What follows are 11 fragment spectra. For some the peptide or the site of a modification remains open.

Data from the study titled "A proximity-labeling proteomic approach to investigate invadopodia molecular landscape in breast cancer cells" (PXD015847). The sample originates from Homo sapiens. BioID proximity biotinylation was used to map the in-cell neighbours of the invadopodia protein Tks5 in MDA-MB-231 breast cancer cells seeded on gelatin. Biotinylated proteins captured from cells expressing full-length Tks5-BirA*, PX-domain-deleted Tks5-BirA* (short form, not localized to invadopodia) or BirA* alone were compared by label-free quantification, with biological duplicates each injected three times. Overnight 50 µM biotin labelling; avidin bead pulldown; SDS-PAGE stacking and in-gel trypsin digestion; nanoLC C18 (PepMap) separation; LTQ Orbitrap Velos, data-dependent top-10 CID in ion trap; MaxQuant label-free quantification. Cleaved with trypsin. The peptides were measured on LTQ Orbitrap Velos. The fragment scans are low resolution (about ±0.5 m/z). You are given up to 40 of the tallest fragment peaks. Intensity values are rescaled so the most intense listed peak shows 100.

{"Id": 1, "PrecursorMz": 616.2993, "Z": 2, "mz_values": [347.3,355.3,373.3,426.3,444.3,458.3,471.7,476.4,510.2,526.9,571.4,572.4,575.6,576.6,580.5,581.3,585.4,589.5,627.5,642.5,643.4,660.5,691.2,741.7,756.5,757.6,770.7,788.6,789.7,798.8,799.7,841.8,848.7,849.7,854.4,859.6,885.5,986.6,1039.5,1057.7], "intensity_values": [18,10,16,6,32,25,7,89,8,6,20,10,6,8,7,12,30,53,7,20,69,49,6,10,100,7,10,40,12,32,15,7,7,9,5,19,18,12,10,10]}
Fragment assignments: 347.3 y3, 355.3 b3-H2O, 373.3 b3, 426.3 b4-H2O, 444.3 b4, 458.3 y4-H2O, 476.4 y4, 571.4 y5-H2O, 589.5 y5, 642.5 y6-H2O, 643.4 b6, 660.5 y6, 756.5 b7, 757.6 b7 13C, 788.6 y7, 789.7 y7 13C, 859.6 y8, 885.5 b8, 986.6 b9, 1057.7 b10
Assignment: [Formyl]-TNEAQAIETAR
P(correct): 90%
Elemental formula: C49H82N16O21
Monoisotopic mass: 1230.5840 Da
Bond coverage: 8 of 10
Residues whose order the peaks leave open: T1-E3

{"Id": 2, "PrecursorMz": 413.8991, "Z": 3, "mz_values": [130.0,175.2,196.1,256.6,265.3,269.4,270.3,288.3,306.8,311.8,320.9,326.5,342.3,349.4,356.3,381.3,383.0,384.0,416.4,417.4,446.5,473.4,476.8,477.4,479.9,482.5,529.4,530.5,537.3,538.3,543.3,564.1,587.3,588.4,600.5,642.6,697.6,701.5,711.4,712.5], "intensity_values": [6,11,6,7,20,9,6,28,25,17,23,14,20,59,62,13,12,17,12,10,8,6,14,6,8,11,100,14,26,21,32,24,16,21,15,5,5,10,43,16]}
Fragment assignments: 175.2 y1, 265.3 y4^2, 288.3 y2, 311.8 b5-H2O^2, 320.9 b5^2, 349.4 y6^2, 356.3 b6^2, 384.0 y7-H2O^2, 416.4 y3, 529.4 y4, 530.5 y4 13C, 543.3 b4, 600.5 y5, 697.6 y6, 711.4 b6, 712.5 b6 13C
Assignment: [Delta:H(2)C(2)]-DKWSPALQIR
P(correct): 85%
Monoisotopic mass: 1238.6772 Da
Bond coverage: 6 of 9
Residues whose order the peaks leave open: D1-S4

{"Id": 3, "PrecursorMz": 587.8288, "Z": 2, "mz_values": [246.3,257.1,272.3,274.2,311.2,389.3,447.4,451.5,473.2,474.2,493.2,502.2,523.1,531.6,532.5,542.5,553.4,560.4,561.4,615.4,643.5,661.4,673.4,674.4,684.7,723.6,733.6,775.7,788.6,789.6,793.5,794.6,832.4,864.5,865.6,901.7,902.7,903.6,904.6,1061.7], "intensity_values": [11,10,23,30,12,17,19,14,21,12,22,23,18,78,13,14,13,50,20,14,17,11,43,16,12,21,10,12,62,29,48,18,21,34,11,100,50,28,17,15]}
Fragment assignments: 246.3 a2, 274.2 b2, 447.4 y3, 451.5 y7^2, 502.2 b4, 531.6 y8^2, 560.4 y4, 561.4 y4 13C, 615.4 b5, 673.4 y5, 674.4 y5 13C, 788.6 y6, 789.6 y6 13C, 901.7 y7, 902.7 y7 13C, 1061.7 y8
Assignment: IC[Carbamidomethyl]LDILKD[Carbamidomethyl]K
P(correct): 40%
Close rivals: IC[Carbamidomethyl]LDILK[Carbamidomethyl]DK (confidence 35%)

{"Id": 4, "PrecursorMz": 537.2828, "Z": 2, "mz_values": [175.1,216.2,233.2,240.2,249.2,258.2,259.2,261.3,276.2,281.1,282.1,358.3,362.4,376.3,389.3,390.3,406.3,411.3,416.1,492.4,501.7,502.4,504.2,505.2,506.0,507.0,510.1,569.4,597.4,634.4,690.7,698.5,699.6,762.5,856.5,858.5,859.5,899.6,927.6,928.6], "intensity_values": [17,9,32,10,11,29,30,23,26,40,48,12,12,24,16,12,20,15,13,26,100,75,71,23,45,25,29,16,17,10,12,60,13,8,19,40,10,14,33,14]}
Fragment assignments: 258.2 y3-NH3, 358.3 y4-H2O, 376.3 y4, 569.4 b4, 634.4 y6, 698.5 b5, 699.6 b5 13C, 762.5 y7, 856.5 b7, 858.5 y8-NH3, 859.5 y8-NH3 13C, 899.6 a8, 927.6 b8, 928.6 b8 13C
Assignment: [Acetyl]-RLQEETGAK
P(correct): 70%

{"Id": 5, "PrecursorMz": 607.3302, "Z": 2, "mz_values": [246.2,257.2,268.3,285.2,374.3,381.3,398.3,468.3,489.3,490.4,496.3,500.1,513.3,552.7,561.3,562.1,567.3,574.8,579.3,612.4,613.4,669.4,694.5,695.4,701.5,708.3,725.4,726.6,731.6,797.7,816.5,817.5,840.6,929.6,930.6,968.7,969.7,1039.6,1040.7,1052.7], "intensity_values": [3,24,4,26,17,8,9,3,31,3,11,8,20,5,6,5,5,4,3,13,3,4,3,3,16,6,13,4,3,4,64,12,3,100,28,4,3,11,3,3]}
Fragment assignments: 246.2 y2, 257.2 a2, 268.3 b2-NH3, 285.2 b2, 374.3 y3, 381.3 b3-NH3, 398.3 b3, 489.3 y4, 490.4 y4 13C, 496.3 b4-NH3, 513.3 b4, 612.4 b5, 613.4 b5 13C, 701.5 y6, 725.4 b6, 726.6 b6 13C, 816.5 y7, 817.5 y7 13C, 840.6 b7, 929.6 y8, 930.6 y8 13C, 968.7 b8, 969.7 b8 13C, 1039.6 b9, 1040.7 b9 13C
Assignment: [Carbamidomethyl]-NLLDVIDQAR
P(correct): 65%

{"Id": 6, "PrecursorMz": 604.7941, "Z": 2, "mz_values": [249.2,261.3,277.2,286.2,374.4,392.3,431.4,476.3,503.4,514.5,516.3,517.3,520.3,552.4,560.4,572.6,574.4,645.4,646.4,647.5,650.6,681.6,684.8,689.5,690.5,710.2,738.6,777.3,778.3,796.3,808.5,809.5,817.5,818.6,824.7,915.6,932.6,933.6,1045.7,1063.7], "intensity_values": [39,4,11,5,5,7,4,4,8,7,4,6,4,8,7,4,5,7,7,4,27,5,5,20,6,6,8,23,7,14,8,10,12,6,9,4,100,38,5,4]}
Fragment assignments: none made
Assignment: unknown

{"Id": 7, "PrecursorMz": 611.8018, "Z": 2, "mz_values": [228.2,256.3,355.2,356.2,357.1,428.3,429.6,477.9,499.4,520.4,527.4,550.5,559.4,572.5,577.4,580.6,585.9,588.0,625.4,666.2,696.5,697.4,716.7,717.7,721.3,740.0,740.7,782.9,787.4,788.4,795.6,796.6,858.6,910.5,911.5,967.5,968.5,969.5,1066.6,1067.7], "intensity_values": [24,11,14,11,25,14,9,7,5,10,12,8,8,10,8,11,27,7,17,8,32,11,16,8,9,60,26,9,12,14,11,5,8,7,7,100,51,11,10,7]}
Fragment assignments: 228.2 a2, 256.3 b2, 428.3 b4, 499.4 a5, 527.4 b5, 625.4 y5, 696.5 y6, 697.4 y6 13C, 795.6 y7, 796.6 y7 13C, 858.6 b8-H2O, 910.5 y8, 967.5 y9, 968.5 y9 13C, 1066.6 y10, 1067.7 y10 13C
Assignment: [Carbamidomethyl]-VVGDVAYDEAK
P(correct): 85%
Elemental formula: C53H83N13O20
Monoisotopic mass: 1221.5877 Da
Bond coverage: 6 of 10
Protein match: C-1-tetrahydrofolate synthase, cytoplasmic (MTHFD1, P11586)
Location: 252-262
Protein's organism: Homo sapiens
Residues whose order the peaks leave open: Y7-K11

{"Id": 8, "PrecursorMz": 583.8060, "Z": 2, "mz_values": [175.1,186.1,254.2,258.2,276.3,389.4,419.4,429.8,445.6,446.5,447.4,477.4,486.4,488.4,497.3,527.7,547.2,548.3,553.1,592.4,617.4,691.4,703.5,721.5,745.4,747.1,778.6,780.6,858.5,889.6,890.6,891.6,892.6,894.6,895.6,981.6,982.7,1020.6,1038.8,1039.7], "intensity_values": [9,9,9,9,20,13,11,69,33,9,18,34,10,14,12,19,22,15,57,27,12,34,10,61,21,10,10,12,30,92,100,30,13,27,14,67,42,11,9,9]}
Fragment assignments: 258.2 y2-H2O, 276.3 y2, 389.4 y3, 488.4 y4, 617.4 y5, 778.6 b6, 780.6 y6, 891.6 b7, 892.6 b7 13C, 894.6 y7, 895.6 y7 13C, 981.6 y8, 982.7 y8 13C, 1020.6 b8
Assignment: [Carbamidomethyl]-KSNYEVLEK
P(correct): 55%
Close rivals: K[Carbamidomethyl]SNYEVLEK (confidence 35%)
Protein match: Focal adhesion kinase 1 (PTK2, Q05397)
Location: 191-199
Protein's organism: Homo sapiens

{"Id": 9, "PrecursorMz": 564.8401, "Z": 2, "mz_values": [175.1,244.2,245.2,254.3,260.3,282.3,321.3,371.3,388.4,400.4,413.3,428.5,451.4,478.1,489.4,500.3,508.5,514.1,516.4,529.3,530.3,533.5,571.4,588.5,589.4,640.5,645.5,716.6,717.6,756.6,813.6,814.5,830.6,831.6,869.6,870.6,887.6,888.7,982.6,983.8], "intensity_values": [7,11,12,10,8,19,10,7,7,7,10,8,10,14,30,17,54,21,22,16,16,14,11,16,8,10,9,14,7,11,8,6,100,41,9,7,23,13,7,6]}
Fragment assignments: 245.2 y4^2, 260.3 y2, 282.3 b2-NH3, 388.4 y3, 413.3 b3, 489.4 y4, 508.5 y8^2, 571.4 y5-NH3, 588.5 y5, 589.4 y5 13C, 640.5 b5, 716.6 y6, 717.6 y6 13C, 813.6 y7-NH3, 830.6 y7, 831.6 y7 13C, 869.6 b7, 982.6 b8
Assignment: LK[Carbamidomethyl]NQVTQLK
P(correct): 55%
Close rivals: [Carbamidomethyl]-LKNQVTQLK (confidence 15%)

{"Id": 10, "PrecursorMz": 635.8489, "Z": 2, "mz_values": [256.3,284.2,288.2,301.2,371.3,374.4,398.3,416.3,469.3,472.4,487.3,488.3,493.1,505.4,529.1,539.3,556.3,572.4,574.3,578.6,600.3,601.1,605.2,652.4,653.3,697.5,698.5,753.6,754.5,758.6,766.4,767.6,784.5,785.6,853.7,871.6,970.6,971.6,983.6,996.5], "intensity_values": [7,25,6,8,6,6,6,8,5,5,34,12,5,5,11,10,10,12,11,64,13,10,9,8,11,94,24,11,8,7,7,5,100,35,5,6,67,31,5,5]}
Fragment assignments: 284.2 b2-NH3, 288.2 y2, 301.2 b2, 398.3 y3-H2O, 416.3 y3, 469.3 b3-H2O, 487.3 b3, 488.3 b3 13C, 556.3 b4-H2O, 574.3 b4, 600.3 y5, 653.3 b5-H2O, 697.5 y6, 698.5 y6 13C, 766.4 y7-H2O, 784.5 y7, 785.6 y7 13C, 970.6 y8, 971.6 y8 13C, 983.6 b8
Assignment: [Carbamidomethyl]-DKWSPALQIR
P(correct): 40%
Close rivals: DK[Carbamidomethyl]WSPALQIR (confidence 25%); D[Carbamidomethyl]KWSPALQIR (confidence 5%)

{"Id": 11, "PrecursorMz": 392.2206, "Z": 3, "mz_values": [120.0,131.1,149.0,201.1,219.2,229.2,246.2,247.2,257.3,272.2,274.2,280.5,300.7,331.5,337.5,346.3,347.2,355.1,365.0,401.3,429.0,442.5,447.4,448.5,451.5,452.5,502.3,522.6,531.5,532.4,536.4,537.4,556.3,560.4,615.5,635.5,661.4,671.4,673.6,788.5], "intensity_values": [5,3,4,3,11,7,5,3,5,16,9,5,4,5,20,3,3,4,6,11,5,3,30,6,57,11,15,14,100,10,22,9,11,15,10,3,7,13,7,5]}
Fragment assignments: 246.2 a2, 274.2 b2, 337.5 y5^2, 429.0 b7^2, 447.4 y3, 448.5 y3 13C, 451.5 y7^2, 502.3 b4, 522.6 y8-H2O^2, 531.5 y8^2, 560.4 y4, 615.5 b5, 673.6 y5, 788.5 y6
Assignment: IC[Carbamidomethyl]LDILKD[Carbamidomethyl]K
P(correct): 45%
Close rivals: IC[Carbamidomethyl]LDILK[Carbamidomethyl]DK (confidence 25%)